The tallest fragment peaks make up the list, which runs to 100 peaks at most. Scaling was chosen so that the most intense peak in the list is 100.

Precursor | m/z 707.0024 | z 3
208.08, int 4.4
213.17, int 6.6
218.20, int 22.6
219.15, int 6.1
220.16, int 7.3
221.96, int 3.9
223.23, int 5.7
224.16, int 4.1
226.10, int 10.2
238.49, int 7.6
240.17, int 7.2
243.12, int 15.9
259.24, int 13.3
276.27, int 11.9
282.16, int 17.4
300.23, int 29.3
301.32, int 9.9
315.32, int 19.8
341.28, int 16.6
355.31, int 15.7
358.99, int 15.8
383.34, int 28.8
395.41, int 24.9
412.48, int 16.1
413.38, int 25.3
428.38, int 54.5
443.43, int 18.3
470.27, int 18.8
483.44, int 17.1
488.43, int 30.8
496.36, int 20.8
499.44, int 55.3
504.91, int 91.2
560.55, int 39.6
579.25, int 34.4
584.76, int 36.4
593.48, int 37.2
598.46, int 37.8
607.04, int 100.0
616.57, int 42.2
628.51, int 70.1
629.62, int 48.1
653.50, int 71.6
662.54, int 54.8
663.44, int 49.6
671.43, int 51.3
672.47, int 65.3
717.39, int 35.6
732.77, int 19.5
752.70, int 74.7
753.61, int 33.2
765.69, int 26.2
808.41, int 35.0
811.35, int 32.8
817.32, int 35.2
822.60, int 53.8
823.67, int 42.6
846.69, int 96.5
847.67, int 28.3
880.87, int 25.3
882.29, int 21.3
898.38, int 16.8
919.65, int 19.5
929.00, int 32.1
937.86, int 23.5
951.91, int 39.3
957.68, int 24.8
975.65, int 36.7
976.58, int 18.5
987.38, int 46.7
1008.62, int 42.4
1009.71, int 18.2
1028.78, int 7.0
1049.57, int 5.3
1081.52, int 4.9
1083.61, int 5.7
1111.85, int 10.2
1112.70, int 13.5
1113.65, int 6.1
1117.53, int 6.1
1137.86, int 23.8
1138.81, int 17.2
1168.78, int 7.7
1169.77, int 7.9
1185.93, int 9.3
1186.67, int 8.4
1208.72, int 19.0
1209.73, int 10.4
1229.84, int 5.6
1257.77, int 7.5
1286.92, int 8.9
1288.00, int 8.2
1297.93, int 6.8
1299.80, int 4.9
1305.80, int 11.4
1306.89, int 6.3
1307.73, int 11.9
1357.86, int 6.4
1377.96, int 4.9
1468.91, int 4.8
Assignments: 218.20 y2, 226.10 b3-H2O, 341.28 b4-H2O, 383.34 y7^2, 428.38 y4, 470.27 b5-NH3, 499.44 y5, 504.91 y10^2, 584.76 b12^2, 628.51 y6, 653.50 y13^2, 717.39 b7, 752.70 y15^2, 817.32 y16^2, 822.60 y8, 846.69 b17^2, 880.87 y17^2, 951.91 b19^2, 987.38 b20^2, 1008.62 y10, 1009.71 y10 13C, 1168.78 b12, 1208.72 y12, 1209.73 y12 13C, 1305.80 y13, 1306.89 y13 13C
Proposed sequence: [Formyl]-ASGDKETPPAEGEGHEAPIAK (prob. 0.80) / AS[Formyl]GDKETPPAEGEGHEAPIAK (prob. 0.10)
The doubt is over which residue is modified.
Taxon: Homo sapiens

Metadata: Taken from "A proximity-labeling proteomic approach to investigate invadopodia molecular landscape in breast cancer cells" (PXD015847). The sample analysed here came from Homo sapiens. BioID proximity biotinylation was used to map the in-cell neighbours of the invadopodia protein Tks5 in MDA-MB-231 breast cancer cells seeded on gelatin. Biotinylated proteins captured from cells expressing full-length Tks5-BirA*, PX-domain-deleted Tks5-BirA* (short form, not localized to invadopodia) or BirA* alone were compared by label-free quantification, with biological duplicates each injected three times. The digest was prepared with trypsin. Source instrument: LTQ Orbitrap Velos. Low-resolution MS/MS; allow 0.5 m/z on fragment masses.